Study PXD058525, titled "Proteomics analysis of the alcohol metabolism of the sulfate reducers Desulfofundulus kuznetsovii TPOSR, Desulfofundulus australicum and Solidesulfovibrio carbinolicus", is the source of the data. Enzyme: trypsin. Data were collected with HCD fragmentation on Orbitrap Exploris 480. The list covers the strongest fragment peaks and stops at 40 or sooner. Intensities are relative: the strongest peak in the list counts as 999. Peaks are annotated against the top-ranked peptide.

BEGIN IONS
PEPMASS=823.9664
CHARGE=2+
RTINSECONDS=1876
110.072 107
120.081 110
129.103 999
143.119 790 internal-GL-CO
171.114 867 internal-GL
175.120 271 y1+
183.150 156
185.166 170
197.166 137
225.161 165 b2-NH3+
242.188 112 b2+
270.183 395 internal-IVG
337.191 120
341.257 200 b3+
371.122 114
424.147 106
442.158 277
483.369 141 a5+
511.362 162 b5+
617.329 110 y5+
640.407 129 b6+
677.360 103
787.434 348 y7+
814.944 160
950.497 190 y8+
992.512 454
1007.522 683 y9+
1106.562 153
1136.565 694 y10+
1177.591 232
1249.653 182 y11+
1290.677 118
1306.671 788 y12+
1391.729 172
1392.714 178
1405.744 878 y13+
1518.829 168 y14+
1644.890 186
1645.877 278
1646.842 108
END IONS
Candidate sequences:
1) KIVGLEGYGLEVVDR, probability 0.99
Modified residues: none
Formula: C74H123N19O23
Monoisotopic mass: 1645.9039 Da
Precursor error: +8.7 ppm
Bond coverage: 10 of 14
Observed mass: 1645.918 Da
Order not fixed by the main ion series: G9-L10, E11-D14